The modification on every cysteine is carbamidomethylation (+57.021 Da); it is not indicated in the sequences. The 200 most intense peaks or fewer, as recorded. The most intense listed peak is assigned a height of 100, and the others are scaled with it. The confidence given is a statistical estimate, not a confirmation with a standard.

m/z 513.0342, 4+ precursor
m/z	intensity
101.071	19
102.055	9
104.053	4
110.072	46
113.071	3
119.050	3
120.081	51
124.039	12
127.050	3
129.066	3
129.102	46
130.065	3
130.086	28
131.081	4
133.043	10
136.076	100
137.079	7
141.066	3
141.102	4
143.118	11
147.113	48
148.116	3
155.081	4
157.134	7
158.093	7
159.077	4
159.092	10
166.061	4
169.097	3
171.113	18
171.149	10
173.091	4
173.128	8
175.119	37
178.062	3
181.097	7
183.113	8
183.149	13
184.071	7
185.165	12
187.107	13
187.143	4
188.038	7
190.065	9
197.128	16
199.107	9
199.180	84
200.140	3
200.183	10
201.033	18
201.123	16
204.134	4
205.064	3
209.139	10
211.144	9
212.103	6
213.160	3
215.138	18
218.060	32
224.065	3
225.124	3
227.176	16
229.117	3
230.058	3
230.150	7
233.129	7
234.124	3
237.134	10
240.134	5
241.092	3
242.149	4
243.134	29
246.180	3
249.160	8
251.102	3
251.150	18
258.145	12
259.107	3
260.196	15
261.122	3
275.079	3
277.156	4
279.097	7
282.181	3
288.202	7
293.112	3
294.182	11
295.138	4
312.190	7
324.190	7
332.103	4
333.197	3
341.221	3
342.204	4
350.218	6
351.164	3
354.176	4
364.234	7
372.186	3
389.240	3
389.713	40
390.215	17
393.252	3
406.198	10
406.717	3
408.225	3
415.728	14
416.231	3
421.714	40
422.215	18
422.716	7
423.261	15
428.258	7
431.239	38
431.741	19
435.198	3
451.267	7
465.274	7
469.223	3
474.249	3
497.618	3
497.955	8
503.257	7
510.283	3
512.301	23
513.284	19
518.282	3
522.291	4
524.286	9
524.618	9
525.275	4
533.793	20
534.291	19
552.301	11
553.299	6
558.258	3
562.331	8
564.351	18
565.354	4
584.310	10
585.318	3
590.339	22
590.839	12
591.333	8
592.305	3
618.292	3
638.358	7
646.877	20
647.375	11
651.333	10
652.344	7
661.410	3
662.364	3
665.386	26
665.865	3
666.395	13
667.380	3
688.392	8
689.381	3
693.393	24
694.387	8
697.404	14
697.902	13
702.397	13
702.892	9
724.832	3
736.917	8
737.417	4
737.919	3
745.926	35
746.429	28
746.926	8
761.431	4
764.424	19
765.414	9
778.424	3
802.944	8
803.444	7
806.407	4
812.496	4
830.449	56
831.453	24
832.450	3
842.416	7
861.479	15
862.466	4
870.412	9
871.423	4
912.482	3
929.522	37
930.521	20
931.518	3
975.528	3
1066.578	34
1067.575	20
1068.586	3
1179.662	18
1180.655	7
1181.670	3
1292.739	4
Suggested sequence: IIGCNPTILHVHELYIR isolated at M+1 (90%)
Monoisotopic mass: 2047.1037 Da; Organism: Homo sapiens; Order not shown by the fragments: G3-C4
Assignments:
* 102.055 = immonium E
* 110.072 = immonium H
* 133.043 = immonium C(cam)
* 136.076 = immonium Y
* 137.079 = immonium Y 13C
* 158.093 = y1-NH3
* 175.119 = y1
* 199.180 = a2
* 200.183 = a2 13C
* 227.176 = b2
* 288.202 = y2
* 294.182 = internal PTI-H2O
* 312.190 = internal PTI
* 332.103 = internal GCN
* 350.218 = internal LHV
* 364.234 = internal ILH
* 406.198 = internal ELY
* 415.728 = y6++
* 416.231 = y6++ 13C
* 451.267 = y3
* 465.274 = y11+++
* 497.618 = y12+++
* 497.955 = y12+++ 13C
* 525.275 = y8-NH3++
* 533.793 = y8++
* 534.291 = y8++ 13C
* 562.331 = internal PTILH
* 564.351 = y4
* 565.354 = y4 13C
* 590.339 = y9++
* 590.839 = y9++ 13C
* 638.358 = y10-NH3++
* 646.877 = y10++
* 647.375 = y10++ 13C
* 688.392 = y11-H2O++
* 693.393 = y5
* 697.404 = y11++
* 697.902 = y11++ 13C
* 736.917 = y12-H2O++
* 737.417 = y12-H2O++ 13C
* 737.919 = y12-H2O++ 13C2
* 745.926 = y12++
* 746.429 = y12++ 13C
* 746.926 = y12++ 13C2
* 802.944 = y13++
* 803.444 = y13++ 13C
* 830.449 = y6
* 831.453 = y6 13C
* 832.450 = y6 13C2
* 912.482 = y7-NH3
* 929.522 = y7
* 930.521 = y7 13C
* 931.518 = y7 13C2
* 1066.578 = y8
* 1067.575 = y8 13C
* 1068.586 = y8 13C2
* 1179.662 = y9
* 1180.655 = y9 13C
* 1292.739 = y10

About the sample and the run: The sample was sourced from Homo sapiens. Conditions of this sample: material: liver tissue; method: LC-MS/MS, Q Exactive HF. Tandem mass spectra were obtained by HCD.